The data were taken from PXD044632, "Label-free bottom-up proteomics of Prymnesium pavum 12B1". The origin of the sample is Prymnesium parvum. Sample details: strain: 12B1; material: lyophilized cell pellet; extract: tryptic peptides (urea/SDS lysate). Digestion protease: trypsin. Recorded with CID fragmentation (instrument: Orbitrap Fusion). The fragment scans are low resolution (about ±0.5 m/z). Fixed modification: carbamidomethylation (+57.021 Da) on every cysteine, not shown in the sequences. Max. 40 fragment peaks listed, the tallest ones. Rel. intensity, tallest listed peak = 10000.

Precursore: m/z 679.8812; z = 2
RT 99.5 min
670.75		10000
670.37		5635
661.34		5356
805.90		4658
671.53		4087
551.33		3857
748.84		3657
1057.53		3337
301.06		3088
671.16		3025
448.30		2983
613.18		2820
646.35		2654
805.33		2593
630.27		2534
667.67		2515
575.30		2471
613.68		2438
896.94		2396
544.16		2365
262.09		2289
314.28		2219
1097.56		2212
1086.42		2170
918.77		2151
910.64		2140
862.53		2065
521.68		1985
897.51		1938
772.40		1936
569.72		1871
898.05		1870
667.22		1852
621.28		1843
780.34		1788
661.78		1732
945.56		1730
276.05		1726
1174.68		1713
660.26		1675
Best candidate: AIASADAALSLLSR, probability 90%
Precursor mass error: -6.4 ppm; Organism: Prymnesium parvum; Measured neutral mass: 1357.748 Da
Fragment ions: {"y2": 262.09, "y5": 575.30, "prec-H2O++": 670.75, "y9": 945.56, "b12": 1097.56, "y12": 1174.68}